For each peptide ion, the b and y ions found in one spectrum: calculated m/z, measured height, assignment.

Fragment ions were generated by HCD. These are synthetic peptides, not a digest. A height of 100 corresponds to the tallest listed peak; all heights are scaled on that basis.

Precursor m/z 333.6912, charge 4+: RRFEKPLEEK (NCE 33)
147.113:21.37 = y1, 157.108:7.94 = b2++, 230.643:4.62 = b3++, 239.810:0.70 = b5+++, 272.161:4.90 = b6+++, 276.155:13.75 = y2, 295.164:48.36 = b4++, 308.171:2.41 = y5++, 309.856:0.92 = b7+++, 313.210:2.19 = b2
352.870:0.89 = b8+++, 359.211:100.00 = b5++, 395.884:1.88 = b9+++, 405.198:6.98 = y3, 407.738:5.75 = b6++, 460.278:1.51 = b3, 464.280:9.51 = b7++, 518.282:8.47 = y4, 528.801:6.70 = b8++, 589.320:9.16 = b4
615.335:2.35 = y5, 717.415:1.50 = b5, 814.468:0.61 = b6

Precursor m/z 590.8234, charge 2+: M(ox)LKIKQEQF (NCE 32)
166.086:35.11 = y1, 261.127:74.76 = b2, 294.145:23.06 = y2, 379.733:23.58 = b6++, 389.222:29.08 = b3, 444.255:26.34 = b7++, 460.764:20.80 = y7++, 502.306:58.06 = b4, 508.284:52.98 = b8++, 551.246:10.55 = y4
630.401:16.63 = b5, 679.341:56.25 = y5, 758.459:27.03 = b6, 792.425:64.31 = y6, 887.502:35.86 = b7, 920.520:100.00 = y7, 1015.560:12.59 = b8, 1033.604:22.28 = y8

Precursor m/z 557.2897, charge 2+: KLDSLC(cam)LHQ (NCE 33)
147.076:100.00 = y1, 242.186:11.90 = b2, 284.135:32.79 = y2, 357.213:9.35 = b3, 397.219:6.37 = y3, 444.245:3.48 = b4, 484.255:12.26 = b8++, 670.334:3.95 = y5, 717.360:4.53 = b6, 757.366:12.50 = y6
830.444:12.88 = b7, 872.393:29.59 = y7, 967.503:12.86 = b8, 985.477:19.03 = y8